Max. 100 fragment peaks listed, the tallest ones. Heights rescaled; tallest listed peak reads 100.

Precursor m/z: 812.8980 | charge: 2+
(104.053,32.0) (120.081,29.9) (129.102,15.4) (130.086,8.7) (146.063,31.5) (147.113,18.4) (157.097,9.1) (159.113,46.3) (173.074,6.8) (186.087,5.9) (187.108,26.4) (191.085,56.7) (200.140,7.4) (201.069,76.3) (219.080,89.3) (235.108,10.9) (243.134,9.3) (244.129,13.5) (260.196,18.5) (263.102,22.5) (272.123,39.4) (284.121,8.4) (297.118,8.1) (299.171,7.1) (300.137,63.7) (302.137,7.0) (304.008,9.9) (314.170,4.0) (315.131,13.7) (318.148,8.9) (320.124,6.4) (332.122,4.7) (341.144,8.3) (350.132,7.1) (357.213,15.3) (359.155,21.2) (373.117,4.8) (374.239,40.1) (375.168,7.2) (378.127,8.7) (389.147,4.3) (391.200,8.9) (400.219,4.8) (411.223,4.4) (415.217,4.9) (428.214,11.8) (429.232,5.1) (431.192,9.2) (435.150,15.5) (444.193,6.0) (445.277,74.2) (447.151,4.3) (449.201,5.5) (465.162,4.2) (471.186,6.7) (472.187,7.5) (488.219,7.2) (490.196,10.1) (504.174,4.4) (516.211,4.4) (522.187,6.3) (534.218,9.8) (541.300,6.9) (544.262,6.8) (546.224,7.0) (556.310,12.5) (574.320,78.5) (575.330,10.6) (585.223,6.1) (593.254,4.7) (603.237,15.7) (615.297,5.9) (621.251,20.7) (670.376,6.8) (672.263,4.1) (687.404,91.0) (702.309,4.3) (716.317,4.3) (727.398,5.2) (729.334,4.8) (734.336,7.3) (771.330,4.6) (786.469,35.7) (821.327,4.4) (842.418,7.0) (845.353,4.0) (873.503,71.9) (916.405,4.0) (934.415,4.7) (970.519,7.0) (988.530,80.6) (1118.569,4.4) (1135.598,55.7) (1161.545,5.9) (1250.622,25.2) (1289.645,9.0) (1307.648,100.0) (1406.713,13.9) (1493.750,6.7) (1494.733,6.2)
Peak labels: y1 +K at 147.113; y2 +L at 260.196; y3 +N at 374.239; y4 +A at 445.277; y5 +E at 574.320; y6 +I at 687.404; y7 +V at 786.469; y8 +S at 873.503; y9 +D at 988.530; y10 +F at 1135.598; y11 +D at 1250.622; y12 +G at 1307.648; y13 +V at 1406.713; y14 +S at 1493.750; b2 +MS at 219.080; b3 +V at 318.148; b4 +G at 375.168; b5 +D at 490.196; y1-H2O at 129.102; y1-NH3 at 130.086; y3-NH3 at 357.213; y5-H2O at 556.310; y6-NH3 at 670.376; y9-H2O at 970.519; y10-NH3 at 1118.569; y12-H2O at 1289.645; b2-H2O at 201.069; b3-H2O at 300.137; b5-H2O at 472.187; a2 at 191.085; internal VG at 157.097; internal SV-CO at 159.113; internal AN at 186.087; internal SV at 187.108; internal DF-CO at 235.108; internal IE at 243.134; internal SVG at 244.129; internal DF at 263.102; internal VGD at 272.123; internal DSV-H2O at 284.121; internal EAN-H2O at 297.118; internal ANL at 299.171; internal DSV at 302.137; internal IEA at 314.170; internal EAN at 315.131; internal GDF at 320.124; internal FDS-H2O at 332.122; internal FDS at 350.132; internal SVGD at 359.155; internal DFD at 378.127; internal DSVI at 415.217; internal IEAN at 428.214; internal SVIE at 429.232; internal GDFD at 435.150; internal FDSV at 449.201; internal DFDS at 465.162; imm(M) at 104.053; imm(F) at 120.081
Sequence: MSVGDFDSVIEANLK
Confidence in the match: 99%
Other possibilities: none found
Modifications: none
Molecular formula: C70H113N17O25S
Monoisotopic mass: 1623.7814 Da
Share of listed intensity explained: 83%
Backbone bonds with an ion: 14 of 14
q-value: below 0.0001
Protein: 3-oxoacyl-[acyl-carrier-protein] reductase (fabG, A0AAI8MLH5)
Neutral mass: 1623.781 Da
Residues whose order the peaks leave open: none

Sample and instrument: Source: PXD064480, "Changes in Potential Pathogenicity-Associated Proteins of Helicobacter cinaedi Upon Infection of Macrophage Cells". Source species: Helicobacter cinaedi CCUG 18818 = ATCC BAA-847. Sample details: strain: ATCC BAA-847. Protease for the digest: trypsin. Acquisition instrument: Q Exactive HF.